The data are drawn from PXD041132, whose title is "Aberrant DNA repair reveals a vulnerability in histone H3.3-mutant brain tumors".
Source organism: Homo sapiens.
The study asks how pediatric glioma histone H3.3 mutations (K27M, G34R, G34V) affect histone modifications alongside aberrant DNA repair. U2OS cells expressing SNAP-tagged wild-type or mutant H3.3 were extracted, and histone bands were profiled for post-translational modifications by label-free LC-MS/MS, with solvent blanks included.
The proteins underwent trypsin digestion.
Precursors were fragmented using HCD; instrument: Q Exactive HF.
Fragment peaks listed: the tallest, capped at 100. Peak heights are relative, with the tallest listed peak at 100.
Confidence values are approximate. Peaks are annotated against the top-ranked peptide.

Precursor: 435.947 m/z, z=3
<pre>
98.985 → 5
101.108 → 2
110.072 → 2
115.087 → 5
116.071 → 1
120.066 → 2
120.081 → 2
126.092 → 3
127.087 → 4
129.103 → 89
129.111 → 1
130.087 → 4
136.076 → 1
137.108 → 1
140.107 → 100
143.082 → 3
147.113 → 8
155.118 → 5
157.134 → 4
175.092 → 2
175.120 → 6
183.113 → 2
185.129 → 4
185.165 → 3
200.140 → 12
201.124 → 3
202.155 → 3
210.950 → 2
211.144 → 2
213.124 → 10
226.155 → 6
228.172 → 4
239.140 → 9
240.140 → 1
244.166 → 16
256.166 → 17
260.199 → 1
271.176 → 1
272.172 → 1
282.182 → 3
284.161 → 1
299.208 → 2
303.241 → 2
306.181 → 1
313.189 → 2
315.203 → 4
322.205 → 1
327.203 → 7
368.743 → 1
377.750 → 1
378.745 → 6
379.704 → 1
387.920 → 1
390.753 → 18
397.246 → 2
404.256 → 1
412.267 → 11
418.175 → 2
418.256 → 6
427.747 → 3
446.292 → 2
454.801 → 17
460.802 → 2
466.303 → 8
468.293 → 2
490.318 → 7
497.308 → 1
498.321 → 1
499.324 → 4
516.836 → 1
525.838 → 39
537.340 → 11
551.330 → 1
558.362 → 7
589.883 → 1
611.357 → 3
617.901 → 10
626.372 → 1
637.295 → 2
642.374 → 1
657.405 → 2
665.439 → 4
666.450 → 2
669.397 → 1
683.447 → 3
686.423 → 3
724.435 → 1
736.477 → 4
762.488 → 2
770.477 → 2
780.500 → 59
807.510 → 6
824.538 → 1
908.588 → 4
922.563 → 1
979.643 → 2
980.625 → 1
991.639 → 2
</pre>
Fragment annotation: 147.113 y1; 244.166 y2; 377.750 y7^2+; 490.318 y9^2+; 525.838 y10^2+; 256.166 b2; 327.203 b3; 418.256 b8^2+; 129.103 y1-18; 130.087 y1-17; 226.155 y2-18; 736.477 y7-18; 368.743 y7-18^2+; 516.836 y10-18^2+; 239.140 b2-17; 157.134 a1; 228.172 a2; 299.208 a3; 271.176 int AAK; 284.161 int PSV; 313.189 int KPS; 101.108 immonium K; 240.140 b2-17 13C
Top hit: K(prop)AAKPSVPKVPK
Probability: 90%
Molecular formula: C61H108N16O15
Calculated monoisotopic mass: 1304.8180 Da
Cleavages seen: 6 of 11
Protein: Histone H1.10 (H1-10, Q92522)
Position in protein: 199-210
Residues whose order the peaks leave open: K1-A2, K4-P5, S6-P8, K9-V10